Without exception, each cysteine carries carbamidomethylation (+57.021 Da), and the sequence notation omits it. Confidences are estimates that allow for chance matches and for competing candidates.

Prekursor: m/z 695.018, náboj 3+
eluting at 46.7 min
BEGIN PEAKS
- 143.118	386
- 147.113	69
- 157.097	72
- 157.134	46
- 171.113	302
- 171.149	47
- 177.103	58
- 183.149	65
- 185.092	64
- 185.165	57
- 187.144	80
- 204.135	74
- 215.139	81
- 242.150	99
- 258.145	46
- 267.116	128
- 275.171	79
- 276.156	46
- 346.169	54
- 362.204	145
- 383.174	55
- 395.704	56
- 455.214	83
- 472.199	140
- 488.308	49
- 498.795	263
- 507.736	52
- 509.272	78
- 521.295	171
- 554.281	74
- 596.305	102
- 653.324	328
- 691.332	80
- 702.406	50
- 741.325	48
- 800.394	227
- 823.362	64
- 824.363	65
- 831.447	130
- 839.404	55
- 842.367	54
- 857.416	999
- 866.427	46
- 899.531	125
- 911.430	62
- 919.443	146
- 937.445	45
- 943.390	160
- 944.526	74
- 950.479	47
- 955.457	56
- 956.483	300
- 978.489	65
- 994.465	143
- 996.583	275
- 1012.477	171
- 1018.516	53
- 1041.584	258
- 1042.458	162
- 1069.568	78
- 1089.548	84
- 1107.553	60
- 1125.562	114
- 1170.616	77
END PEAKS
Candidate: [Delta:H(2)C(2)]-TGSSGFHQDVPLEDVVIEK
Chance of being right: 80%
Competing matches: none of these (20%)
Observed mass: 2082.032 Da
Identified fragments: 147.113 [y1]; 276.156 [y2]; 488.308 [y4]; 702.406 [y6]; 831.447 [y7]; 944.526 [y8]; 1041.584 [y9]; 521.295 [y9(2+)]; 978.489 [y18(2+)]; 185.092 [b2]; 943.390 [b9]; 472.199 [b9(2+)]; 1042.458 [b10]; 258.145 [y2-18]; 157.097 [a2]; 455.214 [PLED internal]; 554.281 [PLEDV internal]

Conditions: Species sampled: Cupriavidus necator H16. Bead-beating lysis in urea/TEAB, DTT reduction, chloroacetamide alkylation, Lys-C and trypsin digestion, SPE cleanup; nanoLC C18 (50 cm) 90 min gradient on Q Exactive HF, data-dependent top-8 acquisition, label-free. Sample conditions: strain: H16 (DSM 428); genome: GCA_000009285.2; material: whole cells; setting: chemostat steady state; medium: minimal medium, ammonium limitation (fructose carbon source); dilution rate: 0.25 per hour. The proteins underwent trypsin digestion. Setup: Q Exactive HF, HCD.